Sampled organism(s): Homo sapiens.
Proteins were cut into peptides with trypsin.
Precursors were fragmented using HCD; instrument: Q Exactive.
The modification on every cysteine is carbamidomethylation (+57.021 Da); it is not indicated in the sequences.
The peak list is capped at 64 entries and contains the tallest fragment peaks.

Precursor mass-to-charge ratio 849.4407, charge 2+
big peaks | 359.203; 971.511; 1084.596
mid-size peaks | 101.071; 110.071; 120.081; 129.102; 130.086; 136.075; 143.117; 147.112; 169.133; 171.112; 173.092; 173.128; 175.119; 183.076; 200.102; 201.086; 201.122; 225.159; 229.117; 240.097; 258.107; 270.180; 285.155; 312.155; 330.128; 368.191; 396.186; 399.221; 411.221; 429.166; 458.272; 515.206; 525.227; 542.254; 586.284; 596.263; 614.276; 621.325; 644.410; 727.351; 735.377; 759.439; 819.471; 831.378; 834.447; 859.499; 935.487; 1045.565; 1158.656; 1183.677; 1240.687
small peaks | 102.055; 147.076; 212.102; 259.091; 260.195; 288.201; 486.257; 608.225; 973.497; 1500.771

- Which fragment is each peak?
  175.119 y1 +R, 288.201 y2 +I, 644.410 y6, 759.439 y7 +D, 971.511 y9 +PD, 486.257 y9++, 1084.596 y10 +L, 1183.677 y11 +V, 1240.687 y12 +G, 201.086 b2 +AE, 330.128 b3 +E, 515.206 b5 +QG, 614.276 b6 +V, 727.351 b7 +L, 183.076 b2-H2O, 596.263 b6-H2O, 173.092 a2, 586.284 a6, 270.180 int. GVL, 285.155 int. QGV, 101.071 immonium Q, 102.055 immonium E

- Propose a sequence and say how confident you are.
  AEEQGVLPDDLSGVIR (high, 99%)